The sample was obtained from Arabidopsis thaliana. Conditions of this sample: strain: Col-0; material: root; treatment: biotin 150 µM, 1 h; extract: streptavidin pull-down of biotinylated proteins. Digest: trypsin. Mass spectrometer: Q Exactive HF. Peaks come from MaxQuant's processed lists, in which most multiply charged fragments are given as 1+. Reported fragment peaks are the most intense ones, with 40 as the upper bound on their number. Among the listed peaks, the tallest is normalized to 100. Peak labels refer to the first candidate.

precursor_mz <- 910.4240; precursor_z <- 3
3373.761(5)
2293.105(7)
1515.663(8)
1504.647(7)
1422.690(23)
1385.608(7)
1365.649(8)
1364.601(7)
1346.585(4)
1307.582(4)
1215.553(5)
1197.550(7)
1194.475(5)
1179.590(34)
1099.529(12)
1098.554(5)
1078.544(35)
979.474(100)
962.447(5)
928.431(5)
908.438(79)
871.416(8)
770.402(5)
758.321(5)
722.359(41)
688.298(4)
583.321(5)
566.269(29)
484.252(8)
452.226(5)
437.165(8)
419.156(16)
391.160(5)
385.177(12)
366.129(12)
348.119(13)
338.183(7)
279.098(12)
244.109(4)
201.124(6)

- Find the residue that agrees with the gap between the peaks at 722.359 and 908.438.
  The gap equals 186.079 and corresponds to tryptophan (W), which has a residue mass of 186.079.

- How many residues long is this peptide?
  Its length is 25 residues.

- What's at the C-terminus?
  R (arginine).

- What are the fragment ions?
  338.183 → y2+ +YR
452.226 → y3+ +N
566.269 → y4+ +N
722.359 → y5+ +K(+27.99)
908.438 → y6+ +W
979.474 → y7+ +A
1078.544 → y8+ +V
1179.590 → y9+ +T
1422.690 → y11+ +GW
2293.105 → y21+
279.098 → b2+ +YD
366.129 → b3+ +S
437.165 → b4+ +A
1307.582 → b14+
1364.601 → b15+ +G
962.447 → y7-NH3+
348.119 → b3-H2O+
419.156 → b4-H2O+
688.298 → b7-H2O+
1346.585 → b15-H2O+
201.124 → int TV
244.109 → int GW

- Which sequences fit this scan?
  YDSAPATDGSGTALGWTVAWK(+27.99)NNYR (0.90)

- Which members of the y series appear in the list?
  y2, y3, y4, y5, y6, y7, y8, y9, y11 and y21.

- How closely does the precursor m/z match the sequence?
  The theoretical value, m/z 910.4245, yields a relative error of -0.6 ppm.